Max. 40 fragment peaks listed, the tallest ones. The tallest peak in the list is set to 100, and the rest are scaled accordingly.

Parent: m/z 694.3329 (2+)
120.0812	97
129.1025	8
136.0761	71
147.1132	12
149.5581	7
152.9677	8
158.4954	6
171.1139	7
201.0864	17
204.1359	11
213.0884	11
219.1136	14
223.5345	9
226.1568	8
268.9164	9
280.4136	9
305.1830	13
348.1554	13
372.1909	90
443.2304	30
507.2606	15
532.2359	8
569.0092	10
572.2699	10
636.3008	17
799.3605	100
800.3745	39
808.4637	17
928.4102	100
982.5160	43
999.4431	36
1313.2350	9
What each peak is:
147.1132  y1 +K
204.1359  y2 +G
305.1830  y3 +T
507.2606  y5 +AM
636.3008  y6 +E
799.3605  y7 +Y
928.4102  y8 +E
999.4431  y9 +A
129.1025  y1-H2O
372.1909  b3-NH3
443.2304  b4-NH3
572.2699  b5-NH3
201.0864  int(AE)
219.1136  int(FA)
348.1554  int(FAE)
120.0812  imm F
136.0761  imm Y
Peptide candidates:
* QIFAEYEAMTGK (very strong, 99%)
Modified residues: none
Formula: C62H94N14O20S
Calculated mass: 1386.6490 Da
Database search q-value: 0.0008
Protein match: Annexin (LOC113499683, A0A7E5W5V9)
Organism: Trichoplusia ni
Order not shown by the fragments: Q1-F3, A8-M9

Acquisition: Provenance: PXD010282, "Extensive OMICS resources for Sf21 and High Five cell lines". The study's record names Spodoptera frugiperda and Trichoplusia ni. Conditions of this sample: strain: High Five; material: cells; extract: tryptic peptides, high pH reversed-phase prefractionated; method: MaxQuant Andromeda peak list, HCD FTMS. The peptides come from proteins digested with trypsin. Fragment m/z values are singly charged equivalents where a charge could be assigned, and as recorded otherwise.